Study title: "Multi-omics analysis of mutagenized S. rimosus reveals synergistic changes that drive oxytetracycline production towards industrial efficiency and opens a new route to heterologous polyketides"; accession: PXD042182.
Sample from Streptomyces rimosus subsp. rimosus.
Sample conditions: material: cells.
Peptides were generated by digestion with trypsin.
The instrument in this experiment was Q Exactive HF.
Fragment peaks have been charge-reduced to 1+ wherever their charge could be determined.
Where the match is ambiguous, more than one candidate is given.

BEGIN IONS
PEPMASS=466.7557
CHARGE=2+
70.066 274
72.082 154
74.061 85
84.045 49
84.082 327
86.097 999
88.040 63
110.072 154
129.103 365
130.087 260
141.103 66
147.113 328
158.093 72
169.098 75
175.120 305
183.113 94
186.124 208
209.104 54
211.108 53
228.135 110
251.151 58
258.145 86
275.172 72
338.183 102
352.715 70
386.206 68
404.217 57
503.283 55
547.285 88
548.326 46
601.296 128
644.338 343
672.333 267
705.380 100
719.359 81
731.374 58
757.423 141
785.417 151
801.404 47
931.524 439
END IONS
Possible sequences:
1. LNTTVEQK	99%
Elemental formula: C39H69N11O15 | Mass error: -0.7 ppm | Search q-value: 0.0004
Marked peaks: 72.082 [V immonium], 74.061 [T immonium], 84.045 [E-H2O immonium], 84.082 [K-NH3 immonium], 86.097 [L/I immonium], 129.103 [y1-H2O], 130.087 [y1-NH3], 147.113 [y1], 211.108 [b2-NH3], 228.135 [b2], 258.145 [y2-NH3], 275.172 [y2], 386.206 [y3-H2O], 404.217 [y3], 503.283 [y4], 705.380 [y6]